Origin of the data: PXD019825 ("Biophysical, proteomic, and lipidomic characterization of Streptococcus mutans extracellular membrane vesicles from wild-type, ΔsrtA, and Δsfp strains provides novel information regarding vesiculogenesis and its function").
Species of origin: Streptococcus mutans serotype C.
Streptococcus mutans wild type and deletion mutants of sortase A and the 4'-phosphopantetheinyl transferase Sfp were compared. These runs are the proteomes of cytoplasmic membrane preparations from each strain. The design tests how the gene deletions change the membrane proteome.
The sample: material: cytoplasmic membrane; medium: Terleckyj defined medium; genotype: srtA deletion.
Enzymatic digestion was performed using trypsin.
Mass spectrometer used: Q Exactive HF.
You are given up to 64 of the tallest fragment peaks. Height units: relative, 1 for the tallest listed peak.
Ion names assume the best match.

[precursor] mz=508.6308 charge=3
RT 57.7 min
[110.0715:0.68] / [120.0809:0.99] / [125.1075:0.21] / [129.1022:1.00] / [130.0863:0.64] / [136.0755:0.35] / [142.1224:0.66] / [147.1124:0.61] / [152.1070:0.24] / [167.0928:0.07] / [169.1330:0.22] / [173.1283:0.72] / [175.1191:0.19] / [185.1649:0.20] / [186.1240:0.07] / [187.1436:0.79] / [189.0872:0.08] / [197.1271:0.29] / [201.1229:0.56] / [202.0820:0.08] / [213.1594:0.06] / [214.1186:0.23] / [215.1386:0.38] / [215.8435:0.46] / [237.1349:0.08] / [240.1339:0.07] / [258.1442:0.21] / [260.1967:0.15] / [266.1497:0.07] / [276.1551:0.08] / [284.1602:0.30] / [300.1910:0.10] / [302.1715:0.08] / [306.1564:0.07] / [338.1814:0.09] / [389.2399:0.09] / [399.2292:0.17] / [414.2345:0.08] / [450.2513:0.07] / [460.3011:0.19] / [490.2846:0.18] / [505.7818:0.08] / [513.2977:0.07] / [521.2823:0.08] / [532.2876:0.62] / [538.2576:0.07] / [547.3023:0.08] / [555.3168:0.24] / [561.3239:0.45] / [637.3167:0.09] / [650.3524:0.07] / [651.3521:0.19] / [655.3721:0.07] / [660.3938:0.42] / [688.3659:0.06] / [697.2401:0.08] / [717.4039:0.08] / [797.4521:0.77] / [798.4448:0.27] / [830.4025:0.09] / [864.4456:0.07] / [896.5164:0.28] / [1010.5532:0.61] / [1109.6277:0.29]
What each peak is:
147.1124,y1
276.1551,y2
389.2399,y3
490.2846,y4
561.3239,y5
660.3938,y6
797.4521,y7
399.2292,y7(2+)
896.5164,y8
1010.5532,y9
505.7818,y9(2+)
1109.6277,y10
555.3168,y10(2+)
655.3721,y12(2+)
215.1386,b2
302.1715,b3
129.1022,y1-H2O
130.0863,y1-NH3
258.1442,y2-H2O
237.1349,y4-NH3(2+)
197.1271,b2-H2O
284.1602,b3-H2O
187.1436,a2
173.1283,int SL-CO
185.1649,int LV-CO
186.1240,int VN-CO
189.0872,int TS
201.1229,int SL
213.1594,int LV
214.1186,int VN
300.1910,int SLV
414.2345,int SLVN
110.0715,immonium H
Candidates: {"LTSLVNVHVATLEK": "99%"}
Elemental formula: C68H118N18O21
Calculated monoisotopic mass: 1522.8719 Da
Error: -0.9 ppm
Share of listed intensity explained: 64%
Bonds covered: 12 of 13
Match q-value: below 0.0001
Protein: DNA mismatch repair protein MutS (mutS, Q8DRW8)
Residues: 727-740
Observed mass: 1522.871 Da